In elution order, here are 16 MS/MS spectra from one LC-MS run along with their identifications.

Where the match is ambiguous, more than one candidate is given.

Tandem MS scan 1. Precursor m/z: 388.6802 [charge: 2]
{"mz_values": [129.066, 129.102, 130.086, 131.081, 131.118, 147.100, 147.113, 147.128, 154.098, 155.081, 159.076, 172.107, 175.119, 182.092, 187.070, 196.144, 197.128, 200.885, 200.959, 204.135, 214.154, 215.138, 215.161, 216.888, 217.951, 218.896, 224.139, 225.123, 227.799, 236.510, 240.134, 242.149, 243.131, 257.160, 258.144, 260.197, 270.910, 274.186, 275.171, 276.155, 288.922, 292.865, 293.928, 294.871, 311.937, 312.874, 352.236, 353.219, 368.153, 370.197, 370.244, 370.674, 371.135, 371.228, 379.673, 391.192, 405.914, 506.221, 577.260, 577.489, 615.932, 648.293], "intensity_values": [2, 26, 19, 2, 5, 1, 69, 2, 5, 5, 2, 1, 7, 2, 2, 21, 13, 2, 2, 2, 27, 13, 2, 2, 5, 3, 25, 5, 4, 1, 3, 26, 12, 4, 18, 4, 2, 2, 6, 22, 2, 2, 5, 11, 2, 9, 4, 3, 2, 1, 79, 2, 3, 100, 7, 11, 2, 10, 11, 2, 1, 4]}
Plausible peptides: {"QAADSER": "very likely"}
Mods: none; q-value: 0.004
Fragment annotation: 175.119 = y1 +R | 391.192 = y3 +SE | 506.221 = y4 +D | 577.260 = y5 +A | 648.293 = y6 +A | 182.092 = b2-H2O | 368.153 = b4-H2O | 172.107 = a2 | 379.673 = precursor-H2O(2+)

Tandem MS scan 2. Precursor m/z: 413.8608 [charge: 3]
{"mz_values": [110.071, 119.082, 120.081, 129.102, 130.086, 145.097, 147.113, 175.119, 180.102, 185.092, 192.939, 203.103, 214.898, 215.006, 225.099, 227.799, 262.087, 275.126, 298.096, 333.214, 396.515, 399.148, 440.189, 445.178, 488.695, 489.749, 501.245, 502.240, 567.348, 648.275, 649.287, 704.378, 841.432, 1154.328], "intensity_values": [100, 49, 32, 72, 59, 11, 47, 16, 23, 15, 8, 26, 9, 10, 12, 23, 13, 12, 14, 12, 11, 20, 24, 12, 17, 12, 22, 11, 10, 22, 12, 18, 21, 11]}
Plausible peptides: {"TC[Carbamidomethyl]HHFSHSVK": "near certain"}
Mods: carbamidomethylation on C2; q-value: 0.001
Fragment annotation: 147.113 = y1 +K | 333.214 = y3 +SV | 704.378 = y6 +FSH | 841.432 = y7 +H | 489.749 = y8(2+) +H | 262.087 = b2 +TC[Carbamidomethyl] | 399.148 = b3 +H | 129.102 = y1-H2O | 130.086 = y1-NH3 | 445.178 = b7-H2O(2+) | 488.695 = b8-H2O(2+) | 225.099 = int. SH | 275.126 = int. HH | 298.096 = int. C[Carbamidomethyl]H | 110.071 = imm H | 120.081 = imm F

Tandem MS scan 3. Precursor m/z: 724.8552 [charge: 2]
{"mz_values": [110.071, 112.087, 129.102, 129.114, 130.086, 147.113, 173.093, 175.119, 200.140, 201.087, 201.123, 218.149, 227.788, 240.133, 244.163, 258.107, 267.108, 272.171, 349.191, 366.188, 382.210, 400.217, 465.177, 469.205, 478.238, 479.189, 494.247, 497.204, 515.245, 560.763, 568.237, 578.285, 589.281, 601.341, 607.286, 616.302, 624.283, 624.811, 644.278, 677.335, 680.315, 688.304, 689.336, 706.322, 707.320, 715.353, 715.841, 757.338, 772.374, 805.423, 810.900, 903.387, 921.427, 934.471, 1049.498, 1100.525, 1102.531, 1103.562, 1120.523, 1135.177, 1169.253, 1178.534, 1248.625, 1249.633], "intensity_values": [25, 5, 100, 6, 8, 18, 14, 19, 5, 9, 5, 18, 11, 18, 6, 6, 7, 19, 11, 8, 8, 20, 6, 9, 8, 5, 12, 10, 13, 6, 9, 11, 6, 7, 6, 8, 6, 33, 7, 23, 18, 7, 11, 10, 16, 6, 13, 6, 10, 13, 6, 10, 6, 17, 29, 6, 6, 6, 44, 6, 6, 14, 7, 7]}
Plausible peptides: {"AEKADEKAQEMAK": "near certain"}
Mods: none; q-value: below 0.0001
Fragment annotation: 147.113 = y1 +K | 218.149 = y2 +A | 349.191 = y3 +M | 478.238 = y4 +E | 677.335 = y6 +AQ | 805.423 = y7 +K | 934.471 = y8 +E | 1049.498 = y9 +D | 1120.523 = y10 +A | 560.763 = y10(2+) | 1248.625 = y11 +K | 624.811 = y11(2+) | 689.336 = y12(2+) +E | 201.087 = b2 +AE | 400.217 = b4 +KA | 515.245 = b5 +D | 644.278 = b6 +E | 772.374 = b7 +K | 1100.525 = b10 +AQE | 129.102 = y1-H2O | 130.086 = y1-NH3 | 200.140 = y2-H2O | 201.123 = y2-NH3 | 1102.531 = y10-H2O | 616.302 = y11-NH3(2+) | 382.210 = b4-H2O | 607.286 = b11-H2O(2+) | 173.093 = a2 | 715.841 = precursor-H2O(2+) | 258.107 = int. QE | 1249.633 = y11+i

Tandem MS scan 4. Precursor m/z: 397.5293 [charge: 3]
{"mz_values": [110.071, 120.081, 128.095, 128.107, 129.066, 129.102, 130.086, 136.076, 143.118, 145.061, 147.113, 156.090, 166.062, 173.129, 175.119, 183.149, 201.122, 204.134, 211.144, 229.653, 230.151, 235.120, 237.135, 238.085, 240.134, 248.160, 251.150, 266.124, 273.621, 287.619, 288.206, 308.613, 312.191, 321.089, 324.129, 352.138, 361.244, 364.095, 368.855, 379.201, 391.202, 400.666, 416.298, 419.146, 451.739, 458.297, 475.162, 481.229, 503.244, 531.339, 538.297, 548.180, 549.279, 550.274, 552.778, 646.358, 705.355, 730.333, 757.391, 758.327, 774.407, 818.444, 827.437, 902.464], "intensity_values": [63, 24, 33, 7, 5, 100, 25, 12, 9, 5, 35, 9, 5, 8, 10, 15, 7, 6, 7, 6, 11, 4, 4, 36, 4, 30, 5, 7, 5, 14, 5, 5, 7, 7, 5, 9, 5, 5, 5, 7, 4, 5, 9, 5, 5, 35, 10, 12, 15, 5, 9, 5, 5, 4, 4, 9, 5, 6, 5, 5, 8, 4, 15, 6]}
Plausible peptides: {"GSSGQQGQKGEK": "very likely"}
Mods: none; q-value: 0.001
Fragment annotation: 147.113 = y1 +K | 646.358 = y6 | 774.407 = y7 +Q | 902.464 = y8 +Q | 451.739 = y8(2+) | 145.061 = b2 +GS | 129.102 = y1-H2O | 130.086 = y1-NH3 | 757.391 = y7-NH3 | 379.201 = y7-NH3(2+)

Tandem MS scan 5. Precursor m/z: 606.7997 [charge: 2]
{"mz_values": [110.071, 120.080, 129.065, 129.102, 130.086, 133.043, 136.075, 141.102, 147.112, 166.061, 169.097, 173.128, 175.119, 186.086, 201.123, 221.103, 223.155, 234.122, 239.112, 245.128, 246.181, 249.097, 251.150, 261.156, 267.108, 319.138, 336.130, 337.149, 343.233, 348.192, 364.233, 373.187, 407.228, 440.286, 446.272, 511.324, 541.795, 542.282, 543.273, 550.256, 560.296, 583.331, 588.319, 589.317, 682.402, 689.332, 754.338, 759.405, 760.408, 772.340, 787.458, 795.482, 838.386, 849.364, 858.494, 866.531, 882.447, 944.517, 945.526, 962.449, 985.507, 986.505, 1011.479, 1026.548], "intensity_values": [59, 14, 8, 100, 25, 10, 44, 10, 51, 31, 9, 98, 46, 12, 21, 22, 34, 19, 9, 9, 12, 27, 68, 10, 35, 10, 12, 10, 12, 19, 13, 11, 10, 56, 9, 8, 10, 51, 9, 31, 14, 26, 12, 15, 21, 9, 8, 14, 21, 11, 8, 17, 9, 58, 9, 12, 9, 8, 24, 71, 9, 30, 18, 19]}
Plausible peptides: {"LHIC[Carbamidomethyl]EHFTR": "near certain"}
Mods: carbamidomethylation on C4; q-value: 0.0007
Fragment annotation: 175.119 = y1 +R | 560.296 = y4 +HFT | 689.332 = y5 +E | 849.364 = y6 +C[Carbamidomethyl] | 962.449 = y7 +I | 550.256 = y8(2+) +H | 251.150 = b2 +LH | 364.233 = b3 +I | 542.282 = y4-H2O | 223.155 = a2 | 110.071 = imm H | 120.080 = imm F | 133.043 = imm C(cam)

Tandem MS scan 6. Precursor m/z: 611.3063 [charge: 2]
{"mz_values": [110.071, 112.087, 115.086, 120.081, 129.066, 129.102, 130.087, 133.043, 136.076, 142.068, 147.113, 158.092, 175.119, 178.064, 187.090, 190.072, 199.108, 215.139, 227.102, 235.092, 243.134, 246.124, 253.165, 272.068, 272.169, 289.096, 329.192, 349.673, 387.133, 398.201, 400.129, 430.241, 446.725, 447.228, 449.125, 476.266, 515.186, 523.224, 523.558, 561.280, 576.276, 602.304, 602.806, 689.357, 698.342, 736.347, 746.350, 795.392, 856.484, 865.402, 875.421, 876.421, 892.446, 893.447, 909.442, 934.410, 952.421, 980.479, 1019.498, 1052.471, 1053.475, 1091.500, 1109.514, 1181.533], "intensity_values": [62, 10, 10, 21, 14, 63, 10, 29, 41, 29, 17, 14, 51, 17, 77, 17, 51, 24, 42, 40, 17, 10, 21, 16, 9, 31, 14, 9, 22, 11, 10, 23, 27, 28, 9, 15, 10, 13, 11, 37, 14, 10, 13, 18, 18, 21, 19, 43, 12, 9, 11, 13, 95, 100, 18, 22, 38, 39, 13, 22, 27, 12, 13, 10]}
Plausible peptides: {"LRSEMEMGLR": "near certain"}
Mods: none; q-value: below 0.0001
Fragment annotation: 175.119 = y1 +R | 476.266 = y4 +MGL | 736.347 = y6 +ME | 952.421 = y8 +SE | 746.350 = b6 | 934.410 = b8 +MG | 158.092 = y1-NH3 | 1091.500 = y9-NH3 | 253.165 = b2-NH3 | 602.304 = precursor-H2O(2+) | 112.087 = imm R-NH3 | 602.806 = precursor-H2O(2+)+i
Apparently also in the isolation window: MMPEC[Carbamidomethyl]QC[Carbamidomethyl]PPHMTGPR (3+, m/z 610.25): 272.169 = y2 | 329.192 = y3 | 430.241 = y4 | 561.280 = y5 | 698.342 = y6 | 795.392 = y7 | 892.446 = y8 | 1052.471 = y9

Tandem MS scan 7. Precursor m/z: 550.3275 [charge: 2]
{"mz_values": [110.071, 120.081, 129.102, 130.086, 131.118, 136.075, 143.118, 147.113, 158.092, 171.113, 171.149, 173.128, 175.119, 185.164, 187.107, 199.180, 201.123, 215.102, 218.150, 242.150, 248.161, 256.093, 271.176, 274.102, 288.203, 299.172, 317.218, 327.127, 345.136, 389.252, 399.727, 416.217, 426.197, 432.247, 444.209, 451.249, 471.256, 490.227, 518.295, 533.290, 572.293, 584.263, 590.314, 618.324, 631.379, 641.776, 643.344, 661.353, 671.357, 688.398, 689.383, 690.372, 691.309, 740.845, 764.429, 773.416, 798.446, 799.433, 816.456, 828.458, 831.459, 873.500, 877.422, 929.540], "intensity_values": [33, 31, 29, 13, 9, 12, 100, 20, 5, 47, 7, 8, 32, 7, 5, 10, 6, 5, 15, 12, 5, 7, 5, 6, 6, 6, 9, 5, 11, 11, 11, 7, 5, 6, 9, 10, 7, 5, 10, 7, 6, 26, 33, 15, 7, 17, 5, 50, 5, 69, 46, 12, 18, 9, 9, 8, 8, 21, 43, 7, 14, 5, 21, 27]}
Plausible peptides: {"AVIQGLETLR": "near certain"}
Mods: none; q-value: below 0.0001
Fragment annotation: 175.119 = y1 +R | 288.203 = y2 +L | 389.252 = y3 +T | 518.295 = y4 +E | 631.379 = y5 +L | 688.398 = y6 +G | 816.456 = y7 +Q | 929.540 = y8 +I | 171.113 = b2 +AV | 158.092 = y1-NH3 | 271.176 = y2-NH3 | 798.446 = y7-H2O | 799.433 = y7-NH3 | 399.727 = y7-H2O(2+) | 143.118 = a2 | 299.172 = int. IQG

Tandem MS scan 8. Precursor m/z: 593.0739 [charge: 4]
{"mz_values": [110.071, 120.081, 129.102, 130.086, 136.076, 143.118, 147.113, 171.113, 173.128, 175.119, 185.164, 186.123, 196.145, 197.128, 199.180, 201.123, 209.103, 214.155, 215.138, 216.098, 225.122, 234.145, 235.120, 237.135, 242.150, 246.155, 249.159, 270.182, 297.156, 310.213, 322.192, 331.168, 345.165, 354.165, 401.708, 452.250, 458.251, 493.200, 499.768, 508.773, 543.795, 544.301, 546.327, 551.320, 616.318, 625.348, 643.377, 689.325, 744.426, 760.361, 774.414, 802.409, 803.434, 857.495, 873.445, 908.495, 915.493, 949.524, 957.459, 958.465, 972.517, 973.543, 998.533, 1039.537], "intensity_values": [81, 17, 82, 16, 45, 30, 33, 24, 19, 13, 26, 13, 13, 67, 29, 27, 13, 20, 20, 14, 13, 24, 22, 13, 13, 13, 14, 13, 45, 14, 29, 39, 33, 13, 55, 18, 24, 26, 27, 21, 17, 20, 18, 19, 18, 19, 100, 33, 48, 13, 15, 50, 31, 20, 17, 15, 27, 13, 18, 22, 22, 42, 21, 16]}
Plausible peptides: {"QLEVVHTLDGKEYITPAQISK": "very likely"}
Mods: none; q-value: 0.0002
Fragment annotation: 147.113 = y1 +K | 234.145 = y2 +S | 546.327 = y5 +AQI | 643.377 = y6 +P | 322.192 = y6(2+) | 744.426 = y7 +T | 242.150 = b2 +QL | 129.102 = y1-H2O | 130.086 = y1-NH3 | 225.122 = b2-NH3 | 354.165 = b3-NH3 | 452.250 = b4-H2O | 551.320 = b5-H2O | 214.155 = a2 | 297.156 = int. PAQ | 110.071 = imm H | 136.076 = imm Y

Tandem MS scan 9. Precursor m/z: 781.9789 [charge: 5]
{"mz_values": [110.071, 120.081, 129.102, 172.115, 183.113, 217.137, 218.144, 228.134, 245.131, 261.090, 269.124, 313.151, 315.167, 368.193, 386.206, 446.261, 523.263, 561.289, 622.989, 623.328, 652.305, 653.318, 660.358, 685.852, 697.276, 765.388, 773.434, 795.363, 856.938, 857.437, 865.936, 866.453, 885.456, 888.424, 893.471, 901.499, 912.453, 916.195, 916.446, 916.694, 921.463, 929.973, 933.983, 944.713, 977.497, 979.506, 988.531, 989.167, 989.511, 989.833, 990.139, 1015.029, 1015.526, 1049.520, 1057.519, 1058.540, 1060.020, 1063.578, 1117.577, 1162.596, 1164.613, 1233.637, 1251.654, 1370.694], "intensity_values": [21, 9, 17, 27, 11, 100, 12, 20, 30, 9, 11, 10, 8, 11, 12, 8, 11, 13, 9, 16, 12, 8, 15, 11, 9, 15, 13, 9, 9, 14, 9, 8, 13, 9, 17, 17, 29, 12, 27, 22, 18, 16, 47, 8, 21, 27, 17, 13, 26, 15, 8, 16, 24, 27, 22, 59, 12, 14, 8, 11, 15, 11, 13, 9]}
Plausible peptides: {"MLLDSEDHPGQLKDNVC[Carbamidomethyl]SPGGATIHALHFLESGGFR": "very likely"}
Mods: carbamidomethylation on C17; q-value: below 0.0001
Fragment annotation: 523.263 = y5 | 652.305 = y6 +E | 765.388 = y7 +L | 912.453 = y8 +F | 1049.520 = y9 +H | 1162.596 = y10 +L | 1233.637 = y11 +A | 1370.694 = y12 +H | 685.852 = y12(2+) | 856.938 = y16(2+) | 885.456 = y17(2+) +G | 933.983 = y18(2+) +P | 622.989 = y18(3+) | 977.497 = y19(2+) +S | 1057.519 = y20(2+) +C[Carbamidomethyl] | 989.167 = y28(3+) | 245.131 = b2 +ML | 888.424 = b16-NH3(2+) | 217.137 = a2 | 110.071 = imm H | 120.081 = imm F | 623.328 = y18(3+)+i | 857.437 = y16(2+)+i
Apparently also in the isolation window: GAVSAVQQELDKESGALVDEVAK (3+, m/z 781.74): 228.134 = b3 | 315.167 = b4 | 446.261 = y4 | 561.289 = y5 | 660.358 = y6 | 773.434 = y7 | 901.499 = y9 | 988.531 = y10 | 1117.577 = y11

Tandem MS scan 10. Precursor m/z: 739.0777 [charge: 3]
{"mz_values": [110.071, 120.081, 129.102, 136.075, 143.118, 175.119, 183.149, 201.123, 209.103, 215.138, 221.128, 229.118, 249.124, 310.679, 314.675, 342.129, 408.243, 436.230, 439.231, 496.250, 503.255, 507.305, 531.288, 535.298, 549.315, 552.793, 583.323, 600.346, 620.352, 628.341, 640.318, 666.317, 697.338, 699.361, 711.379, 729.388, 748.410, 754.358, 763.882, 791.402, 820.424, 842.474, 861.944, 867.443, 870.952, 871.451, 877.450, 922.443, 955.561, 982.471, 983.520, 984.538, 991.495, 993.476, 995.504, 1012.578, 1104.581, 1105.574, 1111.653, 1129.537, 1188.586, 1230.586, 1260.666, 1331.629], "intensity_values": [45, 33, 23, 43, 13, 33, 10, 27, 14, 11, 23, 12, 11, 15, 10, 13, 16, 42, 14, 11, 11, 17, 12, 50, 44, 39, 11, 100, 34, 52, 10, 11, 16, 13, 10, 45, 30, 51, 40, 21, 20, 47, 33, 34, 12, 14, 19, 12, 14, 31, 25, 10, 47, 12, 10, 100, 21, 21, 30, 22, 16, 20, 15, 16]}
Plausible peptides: {"HAAGVLAQENLVGLLEPINTR": "near certain"}
Mods: none; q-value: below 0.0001
Fragment annotation: 175.119 = y1 +R | 600.346 = y5 | 729.388 = y6 +E | 842.474 = y7 +L | 955.561 = y8 +L | 1012.578 = y9 +G | 1111.653 = y10 +V | 209.103 = b2 +HA | 436.230 = b5 +AGV | 549.315 = b6 +L | 620.352 = b7 +A | 310.679 = b7(2+) | 748.410 = b8 +Q | 877.450 = b9 +E | 439.231 = b9(2+) | 991.495 = b10 +N | 496.250 = b10(2+) | 1104.581 = b11 +L | 552.793 = b11(2+) | 1260.666 = b13 +VG | 583.323 = y5-NH3 | 711.379 = y6-H2O | 110.071 = imm H
Apparently also in the isolation window: LGQHVPTLHPTSEELTIAGMTFTTFDLGGHEQAR (5+, m/z 739.17): 503.255 = y4 | 535.298 = b5 | 640.318 = y5 | 697.338 = y6 | 754.358 = y7 | 867.443 = y8 | 982.471 = y9 | 1129.537 = y10 | 1230.586 = y11 | 1331.629 = y12

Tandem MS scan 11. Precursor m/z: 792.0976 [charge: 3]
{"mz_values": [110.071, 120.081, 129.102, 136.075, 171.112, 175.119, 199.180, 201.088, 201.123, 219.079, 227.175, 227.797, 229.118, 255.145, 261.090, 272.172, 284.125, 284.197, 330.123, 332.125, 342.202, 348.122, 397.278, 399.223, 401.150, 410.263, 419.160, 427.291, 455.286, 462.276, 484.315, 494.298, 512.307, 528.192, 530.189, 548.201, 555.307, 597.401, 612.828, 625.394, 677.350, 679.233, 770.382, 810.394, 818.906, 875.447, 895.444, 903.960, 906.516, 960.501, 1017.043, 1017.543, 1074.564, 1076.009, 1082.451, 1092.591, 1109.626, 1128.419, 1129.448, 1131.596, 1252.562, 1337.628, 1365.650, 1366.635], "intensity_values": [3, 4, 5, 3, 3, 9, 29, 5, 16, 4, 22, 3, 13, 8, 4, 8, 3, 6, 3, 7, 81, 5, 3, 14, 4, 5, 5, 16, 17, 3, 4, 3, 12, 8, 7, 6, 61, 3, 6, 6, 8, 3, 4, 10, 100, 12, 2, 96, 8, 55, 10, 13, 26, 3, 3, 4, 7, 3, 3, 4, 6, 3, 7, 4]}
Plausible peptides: {"ILDIIGLPGEEDWPRDVALPR": "near certain"}
Mods: none; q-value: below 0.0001
Fragment annotation: 175.119 = y1 +R | 272.172 = y2 +P | 462.276 = y8(2+) | 1109.626 = y9 +W | 612.828 = y10(2+) +D | 677.350 = y11(2+) +E | 770.382 = y13(2+) +GE | 818.906 = y14(2+) +P | 875.447 = y15(2+) +L | 903.960 = y16(2+) +G | 960.501 = y17(2+) +I | 1017.043 = y18(2+) +I | 1074.564 = y19(2+) +D | 227.175 = b2 +IL | 342.202 = b3 +D | 455.286 = b4 +I | 625.394 = b6 +IG | 255.145 = y2-NH3 | 906.516 = y8-NH3 | 1092.591 = y9-NH3 | 810.394 = y14-NH3(2+) | 895.444 = y16-NH3(2+) | 199.180 = a2 | 427.291 = a4 | 597.401 = a6 | 171.112 = int. IG | 201.123 = int. LD-CO | 229.118 = int. LD | 284.125 = int. PGE | 284.197 = int. IIG | 397.278 = int. IIGL | 399.223 = int. DIIG | 528.192 = int. PGEED | 1017.543 = y18(2+)+i

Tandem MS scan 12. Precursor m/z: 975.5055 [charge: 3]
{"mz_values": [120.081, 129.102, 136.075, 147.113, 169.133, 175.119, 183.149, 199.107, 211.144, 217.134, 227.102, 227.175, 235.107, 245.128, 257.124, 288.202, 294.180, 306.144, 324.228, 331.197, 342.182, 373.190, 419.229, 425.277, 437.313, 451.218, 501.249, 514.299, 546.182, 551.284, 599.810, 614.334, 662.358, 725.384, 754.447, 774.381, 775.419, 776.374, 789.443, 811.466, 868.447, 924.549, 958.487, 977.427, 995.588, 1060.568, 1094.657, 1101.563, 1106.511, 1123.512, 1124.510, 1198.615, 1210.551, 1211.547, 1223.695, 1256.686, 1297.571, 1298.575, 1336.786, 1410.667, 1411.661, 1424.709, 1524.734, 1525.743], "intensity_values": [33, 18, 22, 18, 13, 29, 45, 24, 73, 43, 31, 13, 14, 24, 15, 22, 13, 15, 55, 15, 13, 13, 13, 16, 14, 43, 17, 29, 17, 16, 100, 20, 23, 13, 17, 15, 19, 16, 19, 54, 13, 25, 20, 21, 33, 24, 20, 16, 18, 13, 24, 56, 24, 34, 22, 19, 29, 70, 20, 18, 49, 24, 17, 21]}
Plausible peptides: {"YAALLKDVGEPVPFPEPPESFAFYIK": "very likely"}
Mods: none; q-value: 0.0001
Fragment annotation: 147.113 = y1 +K | 1101.563 = y9 | 551.284 = y9(2+) | 1198.615 = y10 +P | 599.810 = y10(2+) | 1424.709 = y12 +PE | 235.107 = b2 +YA | 306.144 = b3 +A | 419.229 = b4 +L | 1060.568 = b10 | 1256.686 = b12 +PV | 129.102 = y1-H2O | 514.299 = b5-H2O | 294.180 = int. PVP | 342.182 = int. PFP | 120.081 = imm F | 136.075 = imm Y

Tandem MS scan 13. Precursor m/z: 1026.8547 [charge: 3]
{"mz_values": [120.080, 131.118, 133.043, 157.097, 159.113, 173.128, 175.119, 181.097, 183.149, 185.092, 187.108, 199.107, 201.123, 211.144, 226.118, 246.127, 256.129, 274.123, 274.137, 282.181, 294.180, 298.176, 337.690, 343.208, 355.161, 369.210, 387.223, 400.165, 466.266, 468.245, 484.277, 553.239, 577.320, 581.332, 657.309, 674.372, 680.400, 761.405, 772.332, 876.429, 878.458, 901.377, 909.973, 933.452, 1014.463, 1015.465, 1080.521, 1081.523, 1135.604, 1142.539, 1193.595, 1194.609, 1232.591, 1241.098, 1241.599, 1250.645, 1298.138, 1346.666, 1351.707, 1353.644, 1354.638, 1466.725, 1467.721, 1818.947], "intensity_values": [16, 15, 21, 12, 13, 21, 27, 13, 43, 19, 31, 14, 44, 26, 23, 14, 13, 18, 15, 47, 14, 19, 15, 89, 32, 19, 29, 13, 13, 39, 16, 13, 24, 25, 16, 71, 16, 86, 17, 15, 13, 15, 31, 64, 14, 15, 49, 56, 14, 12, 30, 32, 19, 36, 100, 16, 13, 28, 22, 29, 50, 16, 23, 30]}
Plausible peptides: {"LC[Carbamidomethyl]GSYPQELIVPAWITDKELESVAGFR": "very likely"}
Mods: carbamidomethylation on C2; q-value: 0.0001
Fragment annotation: 175.119 = y1 +R | 878.458 = y8 | 1135.604 = y10 +KE | 1250.645 = y11 +D | 1351.707 = y12 +T | 1818.947 = y16 | 909.973 = y16(2+) | 274.123 = b2 +LC[Carbamidomethyl] | 400.165 = b4-H2O | 246.127 = a2 | 120.080 = imm F | 133.043 = imm C(cam)
Apparently also in the isolation window: LSVSPLPTLTEDDELLC[Carbamidomethyl]LFGDSPPHPAR (3+, m/z 1026.18): 201.123 = b2 | 343.208 = y3 | 387.223 = b4 | 484.277 = b5 | 577.320 = y5 | 674.372 = y6 | 761.405 = y7 | 876.429 = y8 | 933.452 = y9 | 1080.521 = y10 | 1353.644 = y12 | 1466.725 = y13

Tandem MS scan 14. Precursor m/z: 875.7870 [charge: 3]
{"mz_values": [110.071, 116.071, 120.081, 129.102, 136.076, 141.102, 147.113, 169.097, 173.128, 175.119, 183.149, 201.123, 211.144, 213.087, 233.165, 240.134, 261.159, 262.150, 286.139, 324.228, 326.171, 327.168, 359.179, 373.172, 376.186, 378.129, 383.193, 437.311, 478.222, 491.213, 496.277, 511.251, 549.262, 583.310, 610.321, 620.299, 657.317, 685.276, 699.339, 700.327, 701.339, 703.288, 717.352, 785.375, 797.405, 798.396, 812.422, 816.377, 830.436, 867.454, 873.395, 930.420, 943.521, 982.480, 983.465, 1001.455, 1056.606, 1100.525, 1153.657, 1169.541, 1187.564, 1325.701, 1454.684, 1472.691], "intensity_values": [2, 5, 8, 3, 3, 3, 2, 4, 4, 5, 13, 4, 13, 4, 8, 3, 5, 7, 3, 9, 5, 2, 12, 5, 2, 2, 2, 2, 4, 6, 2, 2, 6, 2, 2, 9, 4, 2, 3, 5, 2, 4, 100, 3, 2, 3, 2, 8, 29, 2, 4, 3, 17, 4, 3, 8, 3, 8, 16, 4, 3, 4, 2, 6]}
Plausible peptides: {"LFDDPDLGGAVSLGDPLLLPAASESR": "near certain"}
Mods: none; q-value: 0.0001
Fragment annotation: 175.119 = y1 +R | 262.150 = y2 +S | 478.222 = y4 +SE | 549.262 = y5 +A | 620.299 = y6 +A | 717.352 = y7 +P | 359.179 = y7(2+) | 830.436 = y8 +L | 943.521 = y9 +L | 1056.606 = y10 +L | 1153.657 = y11 +P | 1325.701 = y13 +GD | 261.159 = b2 +LF | 376.186 = b3 +D | 491.213 = b4 +D | 703.288 = b6 +PD | 816.377 = b7 +L | 873.395 = b8 +G | 930.420 = b9 +G | 1001.455 = b10 +A | 1100.525 = b11 +V | 1187.564 = b12 +S | 1472.691 = b15 +LGD | 699.339 = y7-H2O | 700.327 = y7-NH3 | 812.422 = y8-H2O | 685.276 = b6-H2O | 1169.541 = b12-H2O | 1454.684 = b15-H2O | 233.165 = a2 | 141.102 = int. PA-CO | 169.097 = int. PA | 173.128 = int. SL-CO | 183.149 = int. PL-CO | 201.123 = int. SL | 211.144 = int. PL | 213.087 = int. DP | 240.134 = int. PAA | 286.139 = int. DLG | 324.228 = int. PLL | 326.171 = int. PDL | 327.168 = int. PAAS | 373.172 = int. SLGD | 378.129 = int. FDD | 383.193 = int. PDLG | 437.311 = int. PLLL | 511.251 = int. PDLGGA | 120.081 = imm F

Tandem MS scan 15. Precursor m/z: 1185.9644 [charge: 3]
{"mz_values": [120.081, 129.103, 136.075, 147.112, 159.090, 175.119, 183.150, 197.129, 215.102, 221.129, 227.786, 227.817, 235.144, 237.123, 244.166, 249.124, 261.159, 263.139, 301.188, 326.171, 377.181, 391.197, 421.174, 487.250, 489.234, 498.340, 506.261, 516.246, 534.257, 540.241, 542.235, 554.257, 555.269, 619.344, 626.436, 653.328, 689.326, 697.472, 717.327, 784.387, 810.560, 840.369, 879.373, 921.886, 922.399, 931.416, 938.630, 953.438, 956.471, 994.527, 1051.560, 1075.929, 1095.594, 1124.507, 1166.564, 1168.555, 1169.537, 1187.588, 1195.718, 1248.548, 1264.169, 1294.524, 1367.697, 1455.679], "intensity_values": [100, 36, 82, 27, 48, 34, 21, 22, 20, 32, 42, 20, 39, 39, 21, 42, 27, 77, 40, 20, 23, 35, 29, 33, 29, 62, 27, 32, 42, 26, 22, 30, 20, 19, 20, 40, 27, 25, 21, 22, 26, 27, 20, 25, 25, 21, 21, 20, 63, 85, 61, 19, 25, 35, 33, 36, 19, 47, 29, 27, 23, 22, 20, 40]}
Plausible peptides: {"SEDPLFVLEHSLPIDTQYYLEQQLAKPLLR": "very likely"}
Mods: none; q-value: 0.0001
Fragment annotation: 175.119 = y1 +R | 498.340 = y4 +PLL | 626.436 = y5 +K | 697.472 = y6 +A | 810.560 = y7 +L | 938.630 = y8 +Q | 1195.718 = y10 +EQ | 542.235 = b5 | 689.326 = b6 +F | 1367.697 = b12 | 326.171 = int. DPL | 534.257 = int. YLEQ | 120.081 = imm F | 136.075 = imm Y

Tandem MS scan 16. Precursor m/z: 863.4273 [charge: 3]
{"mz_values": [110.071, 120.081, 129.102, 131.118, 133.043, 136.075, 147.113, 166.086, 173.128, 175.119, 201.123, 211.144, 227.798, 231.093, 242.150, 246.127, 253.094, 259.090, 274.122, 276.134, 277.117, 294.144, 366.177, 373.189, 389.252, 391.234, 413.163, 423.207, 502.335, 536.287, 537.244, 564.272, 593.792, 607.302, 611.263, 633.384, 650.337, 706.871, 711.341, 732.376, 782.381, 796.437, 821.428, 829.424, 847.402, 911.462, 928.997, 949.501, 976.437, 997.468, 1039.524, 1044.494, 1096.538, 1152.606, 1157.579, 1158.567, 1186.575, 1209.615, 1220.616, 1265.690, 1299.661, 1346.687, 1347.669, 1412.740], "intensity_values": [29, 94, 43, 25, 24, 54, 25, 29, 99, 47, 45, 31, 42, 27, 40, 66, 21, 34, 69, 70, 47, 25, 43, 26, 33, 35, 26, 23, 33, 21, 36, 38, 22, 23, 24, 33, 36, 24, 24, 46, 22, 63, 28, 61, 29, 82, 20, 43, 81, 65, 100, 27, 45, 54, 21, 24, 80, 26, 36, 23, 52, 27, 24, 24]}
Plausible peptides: {"EELDNMLNLAVHLVSQASGTGAYR": "very likely"}
Mods: none; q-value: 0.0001
Fragment annotation: 175.119 = y1 +R | 711.341 = y7 | 782.381 = y8 +A | 997.468 = y10 +SQ | 1096.538 = y11 +V | 1209.615 = y12 +L | 1346.687 = y13 +H | 928.997 = y18(2+) | 259.090 = b2 +EE | 110.071 = imm H | 136.075 = imm Y
Apparently also in the isolation window: C[Carbamidomethyl]IVVEEGKEILVGDVGATITDPFK (3+, m/z 863.79): 147.113 = y1 | 274.122 = b2 | 373.189 = b3 | 391.234 = y3 | 949.501 = y9 | 1157.579 = b10 | 1220.616 = y12

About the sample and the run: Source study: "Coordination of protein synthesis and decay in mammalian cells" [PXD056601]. Sample: Mus musculus. Proteolytic enzyme: trypsin. The fragmentation method was HCD, and the measurements were made on Orbitrap Exploris 480.